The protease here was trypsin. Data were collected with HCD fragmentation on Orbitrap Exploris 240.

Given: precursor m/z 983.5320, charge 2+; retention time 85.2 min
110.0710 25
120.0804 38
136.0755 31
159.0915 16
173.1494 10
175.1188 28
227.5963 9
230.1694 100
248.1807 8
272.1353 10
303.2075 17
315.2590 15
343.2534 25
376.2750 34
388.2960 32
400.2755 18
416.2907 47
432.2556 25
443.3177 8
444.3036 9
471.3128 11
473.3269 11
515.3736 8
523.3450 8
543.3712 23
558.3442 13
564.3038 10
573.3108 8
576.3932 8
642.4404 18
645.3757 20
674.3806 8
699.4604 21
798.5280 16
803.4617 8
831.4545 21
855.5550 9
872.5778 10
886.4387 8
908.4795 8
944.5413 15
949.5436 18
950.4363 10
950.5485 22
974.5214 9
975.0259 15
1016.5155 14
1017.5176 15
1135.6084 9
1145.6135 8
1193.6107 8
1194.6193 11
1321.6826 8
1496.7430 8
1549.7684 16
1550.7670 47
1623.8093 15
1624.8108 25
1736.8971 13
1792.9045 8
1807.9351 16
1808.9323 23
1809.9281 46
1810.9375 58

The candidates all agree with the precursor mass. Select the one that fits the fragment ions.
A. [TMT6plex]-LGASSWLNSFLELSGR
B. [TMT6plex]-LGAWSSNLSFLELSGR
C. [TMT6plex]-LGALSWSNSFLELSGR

Answer: A

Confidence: confident, 99%
Ions assigned:
120.0804 → Imm-F
159.0915 → Imm-W
175.1188 → y(1)
230.1694 → intact tag
315.2590 → a(1)
343.2534 → b(1)
400.2755 → b(2)
432.2556 → y(4)
443.3177 → a(3)
471.3128 → b(3)
558.3442 → b(4)
645.3757 → b(5)
674.3806 → y(6)
803.4617 → a(6)
831.4545 → b(6)
908.4795 → y(8)
944.5413 → b(7)
974.5214 → prec-H2O^2+
975.0259 → prec-NH3^2+
1135.6084 → y(10)
1145.6135 → b(9)
1321.6826 → y(11)
1549.7684 → y(14)-NH3
1623.8093 → y(15)
1624.8108 → y(15) isotope